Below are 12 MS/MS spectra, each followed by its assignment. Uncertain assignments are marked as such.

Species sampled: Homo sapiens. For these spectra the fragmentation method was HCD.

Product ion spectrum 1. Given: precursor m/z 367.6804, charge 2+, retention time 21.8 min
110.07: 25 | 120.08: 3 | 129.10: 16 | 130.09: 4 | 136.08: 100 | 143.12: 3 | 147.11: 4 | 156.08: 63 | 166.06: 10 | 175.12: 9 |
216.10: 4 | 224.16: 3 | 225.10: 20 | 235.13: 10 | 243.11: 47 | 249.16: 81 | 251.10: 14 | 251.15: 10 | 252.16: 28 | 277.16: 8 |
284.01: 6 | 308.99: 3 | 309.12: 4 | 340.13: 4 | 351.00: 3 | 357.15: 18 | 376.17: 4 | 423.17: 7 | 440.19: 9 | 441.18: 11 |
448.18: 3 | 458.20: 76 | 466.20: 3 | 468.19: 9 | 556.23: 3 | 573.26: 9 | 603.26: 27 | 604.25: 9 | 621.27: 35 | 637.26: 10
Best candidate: LYTNSH
Match probability: 0.99
Not ruled out: none
PTMs: none
Elemental formula: C32H47N9O11
Intensity explained: 74%
Organism: Homo sapiens
Measured neutral mass: 733.346 Da
Fragment annotation:
* 110.07 = imm. H
* 136.08 = imm. Y
* 156.08 = y1
* 216.10 = internal TN
* 225.10 = y2-H2O
* 243.11 = y2
* 249.16 = a2
* 277.16 = b2
* 340.13 = y3-NH3
* 357.15 = y3
* 440.19 = y4-H2O
* 441.18 = y4-NH3
* 458.20 = y4
* 466.20 = internal YTNS
* 603.26 = y5-H2O
* 621.27 = y5

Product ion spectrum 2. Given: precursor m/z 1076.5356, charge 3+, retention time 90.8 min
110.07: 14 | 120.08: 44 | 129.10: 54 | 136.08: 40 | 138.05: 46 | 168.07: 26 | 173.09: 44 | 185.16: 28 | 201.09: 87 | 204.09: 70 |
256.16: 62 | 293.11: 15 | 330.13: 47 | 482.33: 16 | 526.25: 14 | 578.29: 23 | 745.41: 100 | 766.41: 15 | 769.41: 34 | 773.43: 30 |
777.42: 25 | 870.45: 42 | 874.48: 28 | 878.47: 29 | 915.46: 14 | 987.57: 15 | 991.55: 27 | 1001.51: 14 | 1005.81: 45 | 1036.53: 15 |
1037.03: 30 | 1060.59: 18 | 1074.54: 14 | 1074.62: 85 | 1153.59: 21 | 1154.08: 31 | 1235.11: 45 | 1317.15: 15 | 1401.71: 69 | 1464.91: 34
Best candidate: VLGPNNYYSFASQQQKPEDTTIPSTELAK isolated at M+1
Match probability: 0.60
Not ruled out: none
Measured neutral mass: 3226.585 Da (M+1 peak)
Fragment annotation:
* 120.08 = imm. F
* 129.10 = y1-H2O
* 136.08 = imm. Y
* 185.16 = a2
* 578.29 = b6-NH3
* 745.41 = y7
* 1036.53 = y19^2
* 1037.03 = y19^2 isotope
* 1060.59 = y10
* 1235.11 = y22^2
* 1401.71 = y13

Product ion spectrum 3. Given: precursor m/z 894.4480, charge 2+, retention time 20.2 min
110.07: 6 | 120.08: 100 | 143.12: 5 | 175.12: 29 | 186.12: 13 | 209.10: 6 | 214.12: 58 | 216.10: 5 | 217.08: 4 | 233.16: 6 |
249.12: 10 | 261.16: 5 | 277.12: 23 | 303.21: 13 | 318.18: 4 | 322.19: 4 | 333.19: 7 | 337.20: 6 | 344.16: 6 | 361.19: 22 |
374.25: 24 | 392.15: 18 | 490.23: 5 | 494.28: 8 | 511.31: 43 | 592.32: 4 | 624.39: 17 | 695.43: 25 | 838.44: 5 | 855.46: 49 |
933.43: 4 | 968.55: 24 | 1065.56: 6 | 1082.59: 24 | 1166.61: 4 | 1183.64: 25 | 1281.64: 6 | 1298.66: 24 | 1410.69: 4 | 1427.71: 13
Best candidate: (carb)-GLFEDTNLC(cam)AIHAKR
Match probability: 0.99
Not ruled out: none
PTMs: carbamylation on the N-terminus and carbamidomethylation on C9
Elemental formula: C76H122N24O24S
Intensity explained: 98%
Measured neutral mass: 1786.881 Da
Fragment annotation:
* 110.07 = imm. H
* 120.08 = imm. F
* 175.12 = y1
* 186.12 = a2
* 209.10 = internal HA
* 214.12 = b2
* 216.10 = internal TN
* 217.08 = internal DT
* 233.16 = internal LF-CO
* 249.12 = internal FE-CO
* 261.16 = internal LF
* 277.12 = internal FE
* 303.21 = y2
* 322.19 = internal AIH
* 333.19 = a3
* 337.20 = internal HAK
* 361.19 = b3
* 374.25 = y3
* 392.15 = internal FED
* 490.23 = b4
* 494.28 = y4-NH3
* 511.31 = y4
* 592.32 = y10^2
* 624.39 = y5
* 695.43 = y6
* 838.44 = y7-NH3
* 855.46 = y7
* 933.43 = b8
* 968.55 = y8
* 1065.56 = y9-NH3
* 1082.59 = y9
* 1166.61 = y10-NH3
* 1183.64 = y10
* 1281.64 = y11-NH3
* 1298.66 = y11
* 1410.69 = y12-NH3
* 1427.71 = y12

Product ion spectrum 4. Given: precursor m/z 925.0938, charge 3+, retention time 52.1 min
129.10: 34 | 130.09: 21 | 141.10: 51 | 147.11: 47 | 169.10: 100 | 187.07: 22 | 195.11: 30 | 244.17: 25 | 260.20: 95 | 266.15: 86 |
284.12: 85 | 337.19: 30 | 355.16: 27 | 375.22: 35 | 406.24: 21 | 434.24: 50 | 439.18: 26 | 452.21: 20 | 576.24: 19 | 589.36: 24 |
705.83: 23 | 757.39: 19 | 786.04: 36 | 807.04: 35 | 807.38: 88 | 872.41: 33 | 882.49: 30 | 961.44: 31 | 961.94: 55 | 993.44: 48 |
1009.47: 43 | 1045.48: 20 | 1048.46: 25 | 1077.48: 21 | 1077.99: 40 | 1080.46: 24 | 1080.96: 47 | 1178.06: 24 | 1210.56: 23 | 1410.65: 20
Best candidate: GEPAPPAPAPPEDHPDEEM(ox)GFTIDIK
Match probability: 0.90
Not ruled out: none
PTMs: oxidation on M19
Elemental formula: C122H181N29O43S
Intensity explained: 57%
Organism: Homo sapiens
Measured neutral mass: 2772.260 Da
Fragment annotation:
* 129.10 = y1-H2O
* 130.09 = y1-NH3
* 147.11 = y1
* 187.07 = b2
* 260.20 = y2
* 266.15 = internal PAP
* 284.12 = b3
* 337.19 = internal APPA
* 355.16 = b4
* 375.22 = y3
* 434.24 = internal PAPPA
* 439.18 = internal PPED
* 452.21 = b5
* 576.24 = internal PPEDH
* 589.36 = y5
* 705.83 = y12^2
* 961.44 = y17-CH4SO^2
* 961.94 = y17-CH4SO^2 isotope
* 993.44 = y17^2
* 1045.48 = y19-CH4SO^2
* 1077.48 = y19^2
* 1077.99 = y19^2 isotope
* 1410.65 = y12

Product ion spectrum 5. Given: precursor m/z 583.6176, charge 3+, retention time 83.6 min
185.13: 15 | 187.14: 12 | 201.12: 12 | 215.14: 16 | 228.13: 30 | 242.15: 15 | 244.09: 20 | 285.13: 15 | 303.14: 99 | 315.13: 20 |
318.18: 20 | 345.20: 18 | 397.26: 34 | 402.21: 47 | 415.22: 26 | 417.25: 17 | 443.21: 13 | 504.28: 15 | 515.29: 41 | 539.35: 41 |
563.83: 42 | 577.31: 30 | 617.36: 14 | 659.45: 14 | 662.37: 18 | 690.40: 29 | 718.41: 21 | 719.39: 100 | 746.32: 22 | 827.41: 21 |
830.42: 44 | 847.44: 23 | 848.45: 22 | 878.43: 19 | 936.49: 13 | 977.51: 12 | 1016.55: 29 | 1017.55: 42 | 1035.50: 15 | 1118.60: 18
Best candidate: (carb)-LADQC(cam)TGLQGFLVFH
Match probability: 0.99
Not ruled out: none
PTMs: carbamylation on the N-terminus and carbamidomethylation on C5
Elemental formula: C78H117N21O23S
Intensity explained: 53%
Measured neutral mass: 1747.831 Da
Fragment annotation:
* 228.13 = b2
* 242.15 = internal LQ
* 244.09 = internal DQ
* 285.13 = y2-H2O
* 303.14 = y2
* 315.13 = internal ADQ
* 318.18 = internal GFL
* 402.21 = y3
* 417.25 = internal GFLV
* 515.29 = y4
* 662.37 = y5
* 719.39 = y6
* 830.42 = y7-NH3
* 847.44 = y7
* 1017.55 = y9
* 1118.60 = y10

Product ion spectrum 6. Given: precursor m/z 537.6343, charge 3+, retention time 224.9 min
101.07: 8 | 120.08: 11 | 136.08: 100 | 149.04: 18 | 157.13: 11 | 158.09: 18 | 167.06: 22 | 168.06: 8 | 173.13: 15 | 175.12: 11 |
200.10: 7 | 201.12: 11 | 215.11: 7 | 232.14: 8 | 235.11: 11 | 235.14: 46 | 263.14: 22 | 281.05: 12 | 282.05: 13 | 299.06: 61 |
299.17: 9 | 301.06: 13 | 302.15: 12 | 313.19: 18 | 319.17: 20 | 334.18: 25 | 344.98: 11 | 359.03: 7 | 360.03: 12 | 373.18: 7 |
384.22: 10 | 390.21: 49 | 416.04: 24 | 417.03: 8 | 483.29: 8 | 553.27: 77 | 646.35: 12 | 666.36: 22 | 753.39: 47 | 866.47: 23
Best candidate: YVAIQAVLSLYASGR
Match probability: 0.99
Not ruled out: none
PTMs: none
Elemental formula: C74H119N19O21
Intensity explained: 71%
Measured neutral mass: 1609.881 Da
Fragment annotation:
* 101.07 = imm. Q
* 136.08 = imm. Y
* 158.09 = y1-NH3
* 173.13 = internal LS-CO
* 175.12 = y1
* 200.10 = internal QA
* 201.12 = internal LS
* 215.11 = y2-NH3
* 232.14 = y2
* 235.11 = internal YA
* 235.14 = a2
* 263.14 = b2
* 299.17 = internal QAV
* 302.15 = y3-NH3
* 313.19 = internal AIQ
* 319.17 = y3
* 334.18 = b3
* 373.18 = y4-NH3
* 384.22 = internal AIQA
* 390.21 = y4
* 553.27 = y5
* 646.35 = b6
* 666.36 = y6
* 753.39 = y7
* 866.47 = y8

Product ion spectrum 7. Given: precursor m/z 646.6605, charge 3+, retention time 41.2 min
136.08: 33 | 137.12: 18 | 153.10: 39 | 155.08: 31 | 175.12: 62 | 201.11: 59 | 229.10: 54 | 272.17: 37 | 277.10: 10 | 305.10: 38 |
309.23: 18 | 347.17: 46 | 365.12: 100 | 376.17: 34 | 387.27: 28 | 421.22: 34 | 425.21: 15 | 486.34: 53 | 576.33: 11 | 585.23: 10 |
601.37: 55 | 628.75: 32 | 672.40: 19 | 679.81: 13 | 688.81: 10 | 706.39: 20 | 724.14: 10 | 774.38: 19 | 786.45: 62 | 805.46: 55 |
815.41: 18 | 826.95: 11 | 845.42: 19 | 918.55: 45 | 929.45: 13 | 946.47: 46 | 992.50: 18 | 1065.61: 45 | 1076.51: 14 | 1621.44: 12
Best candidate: SPVHPQQAFC(cam)NADVVIR
Match probability: 0.99
Not ruled out: none
PTMs: carbamidomethylation on C10
Elemental formula: C84H132N26O25S
Intensity explained: 40%
Organism: Homo sapiens
Measured neutral mass: 1936.960 Da
Fragment annotation:
* 175.12 = y1
* 347.17 = internal QAF
* 387.27 = y3
* 421.22 = b4
* 425.21 = internal PQQA
* 486.34 = y4
* 601.37 = y5
* 672.40 = y6
* 774.38 = b7
* 786.45 = y7
* 845.42 = b8
* 929.45 = y8-NH3
* 946.47 = y8
* 992.50 = b9
* 1076.51 = y9-NH3

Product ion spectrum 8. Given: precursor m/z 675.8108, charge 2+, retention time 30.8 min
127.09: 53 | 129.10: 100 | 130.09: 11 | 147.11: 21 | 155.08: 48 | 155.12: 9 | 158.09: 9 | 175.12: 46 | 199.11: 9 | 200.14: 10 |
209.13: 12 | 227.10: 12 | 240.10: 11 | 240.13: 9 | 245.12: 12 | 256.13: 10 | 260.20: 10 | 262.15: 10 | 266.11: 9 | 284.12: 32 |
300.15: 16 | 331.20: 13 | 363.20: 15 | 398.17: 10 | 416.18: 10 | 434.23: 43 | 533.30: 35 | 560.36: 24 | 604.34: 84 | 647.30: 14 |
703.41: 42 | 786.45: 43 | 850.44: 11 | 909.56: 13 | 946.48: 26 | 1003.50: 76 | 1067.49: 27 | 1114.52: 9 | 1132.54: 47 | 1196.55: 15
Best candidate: GPEGC(cam)M(ox)VAVATSR
Match probability: 0.99
Not ruled out: none
PTMs: carbamidomethylation on C5 and oxidation on M6
Elemental formula: C53H91N17O20S2
Intensity explained: 72%
Organism: Homo sapiens
Measured neutral mass: 1349.607 Da
Fragment annotation:
* 127.09 = a2
* 155.08 = b2
* 158.09 = y1-NH3
* 175.12 = y1
* 199.11 = internal PE-CO
* 227.10 = internal PE
* 245.12 = y2-NH3
* 256.13 = a3
* 262.15 = y2
* 266.11 = b3-H2O
* 284.12 = b3
* 363.20 = y3
* 434.23 = y4
* 533.30 = y5
* 604.34 = y6
* 647.30 = y12^2
* 703.41 = y7
* 786.45 = y8-CH4SO
* 850.44 = y8
* 946.48 = y9-CH4SO
* 1003.50 = y10-CH4SO
* 1067.49 = y10
* 1132.54 = y11-CH4SO
* 1196.55 = y11

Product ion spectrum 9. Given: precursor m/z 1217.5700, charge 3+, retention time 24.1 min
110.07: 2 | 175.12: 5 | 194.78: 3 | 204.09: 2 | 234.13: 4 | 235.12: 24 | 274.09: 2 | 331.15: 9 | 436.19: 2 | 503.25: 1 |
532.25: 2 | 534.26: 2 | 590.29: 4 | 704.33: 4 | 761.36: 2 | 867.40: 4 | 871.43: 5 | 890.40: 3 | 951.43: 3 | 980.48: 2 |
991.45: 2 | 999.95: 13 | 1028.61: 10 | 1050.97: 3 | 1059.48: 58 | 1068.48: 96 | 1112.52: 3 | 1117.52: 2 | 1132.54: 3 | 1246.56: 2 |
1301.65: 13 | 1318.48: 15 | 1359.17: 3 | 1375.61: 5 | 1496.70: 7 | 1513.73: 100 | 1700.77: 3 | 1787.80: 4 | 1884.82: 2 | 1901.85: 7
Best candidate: ALGLLAAGFC(cam)PAVLC(cam)HPNSPLDEENLTQENQDR isolated at M+1
Match probability: 0.90
Not ruled out: none
PTMs: carbamidomethylation on C10 and carbamidomethylation on C15
Elemental formula: C155H245N45O53S2
Intensity explained: 56%
Organism: Homo sapiens
Measured neutral mass: 3649.688 Da (M+1 peak)
Fragment annotation:
* 110.07 = imm. H
* 175.12 = y1
* 235.12 = internal HP
* 331.15 = y5^2
* 436.19 = internal HPNS
* 532.25 = y4
* 890.40 = y7
* 951.43 = y16^2
* 991.45 = y17-NH3^2
* 999.95 = y17^2
* 1059.48 = y18-H2O^2
* 1068.48 = y18^2
* 1117.52 = y9
* 1246.56 = y10
* 1375.61 = y11
* 1700.77 = y14
* 1787.80 = y15
* 1884.82 = y16-NH3
* 1901.85 = y16

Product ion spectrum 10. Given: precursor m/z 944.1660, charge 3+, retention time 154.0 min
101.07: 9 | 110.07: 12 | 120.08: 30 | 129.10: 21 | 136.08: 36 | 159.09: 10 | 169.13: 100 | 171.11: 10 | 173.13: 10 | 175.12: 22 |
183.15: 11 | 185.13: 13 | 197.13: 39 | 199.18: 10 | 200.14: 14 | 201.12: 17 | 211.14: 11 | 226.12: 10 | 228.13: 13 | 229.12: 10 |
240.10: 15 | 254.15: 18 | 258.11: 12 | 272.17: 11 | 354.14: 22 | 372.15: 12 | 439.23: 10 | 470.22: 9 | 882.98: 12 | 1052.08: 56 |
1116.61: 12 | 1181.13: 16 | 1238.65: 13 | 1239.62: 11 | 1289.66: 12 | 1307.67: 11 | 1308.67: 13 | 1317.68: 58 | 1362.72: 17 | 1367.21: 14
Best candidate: PVGTDEEPLQFRVPGTSTSATLTGLTR
Match probability: 0.90
Not ruled out: none
PTMs: none
Elemental formula: C122H200N34O43
Intensity explained: 62%
Organism: Homo sapiens
Measured neutral mass: 2829.476 Da
Fragment annotation:
* 101.07 = imm. Q
* 120.08 = imm. F
* 169.13 = a2
* 171.11 = internal GL
* 175.12 = y1
* 183.15 = internal PL-CO
* 197.13 = b2
* 211.14 = internal PL
* 254.15 = b3
* 470.22 = b5
* 882.98 = y17^2
* 1052.08 = y20^2
* 1116.61 = y21^2
* 1181.13 = y22^2
* 1238.65 = y23^2
* 1308.67 = y25-H2O^2
* 1317.68 = y25^2
* 1362.72 = y14
* 1367.21 = y26^2

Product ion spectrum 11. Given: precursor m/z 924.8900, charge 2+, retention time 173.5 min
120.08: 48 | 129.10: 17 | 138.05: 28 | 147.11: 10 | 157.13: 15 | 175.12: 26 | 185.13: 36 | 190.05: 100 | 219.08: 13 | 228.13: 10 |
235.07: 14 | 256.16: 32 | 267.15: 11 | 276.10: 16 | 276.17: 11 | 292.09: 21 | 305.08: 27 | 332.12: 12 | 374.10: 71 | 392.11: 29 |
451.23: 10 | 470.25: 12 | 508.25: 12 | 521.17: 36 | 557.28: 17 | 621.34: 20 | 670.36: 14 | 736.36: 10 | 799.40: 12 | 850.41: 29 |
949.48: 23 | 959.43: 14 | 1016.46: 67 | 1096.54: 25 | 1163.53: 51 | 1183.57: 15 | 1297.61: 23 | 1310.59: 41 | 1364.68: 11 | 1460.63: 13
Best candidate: (ac)-M(ox)DSFFFGC(cam)ELSGHTR
Match probability: 0.99
Not ruled out: none
PTMs: acetylation on the N-terminus, oxidation on M1 and carbamidomethylation on C8
Elemental formula: C80H113N21O26S2
Intensity explained: 57%
Organism: Homo sapiens
Measured neutral mass: 1847.765 Da
Fragment annotation:
* 120.08 = imm. F
* 175.12 = y1
* 190.05 = b1
* 276.17 = y2
* 305.08 = b2
* 374.10 = b3-H2O
* 392.11 = b3
* 470.25 = y4
* 521.17 = b4-H2O
* 557.28 = y5
* 670.36 = y6
* 799.40 = y7
* 959.43 = y8
* 1016.46 = y9
* 1163.53 = y10
* 1310.59 = y11

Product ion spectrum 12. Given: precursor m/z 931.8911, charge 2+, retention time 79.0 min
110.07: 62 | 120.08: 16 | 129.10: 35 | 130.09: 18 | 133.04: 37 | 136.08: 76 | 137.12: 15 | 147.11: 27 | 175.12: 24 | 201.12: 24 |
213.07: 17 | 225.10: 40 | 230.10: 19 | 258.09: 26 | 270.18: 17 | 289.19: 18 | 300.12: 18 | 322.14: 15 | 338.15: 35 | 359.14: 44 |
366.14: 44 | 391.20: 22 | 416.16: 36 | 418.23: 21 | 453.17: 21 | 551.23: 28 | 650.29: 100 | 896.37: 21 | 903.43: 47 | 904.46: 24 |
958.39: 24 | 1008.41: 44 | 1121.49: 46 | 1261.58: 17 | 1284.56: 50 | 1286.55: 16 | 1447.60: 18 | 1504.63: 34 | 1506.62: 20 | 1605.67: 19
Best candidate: C(cam)PTGYYLNEDTRVC(cam)D
Match probability: 0.99
Not ruled out: none
PTMs: carbamidomethylation on C1 and carbamidomethylation on C14
Elemental formula: C77H115N21O29S2
Intensity explained: 46%
Organism: Homo sapiens
Measured neutral mass: 1861.768 Da
Fragment annotation:
* 133.04 = a1
* 136.08 = imm. Y
* 230.10 = a2
* 258.09 = b2
* 359.14 = b3
* 391.20 = internal YLN
* 416.16 = b4
* 650.29 = y5
* 1008.41 = y8
* 1121.49 = y9
* 1284.56 = y10
* 1447.60 = y11
* 1504.63 = y12
* 1605.67 = y13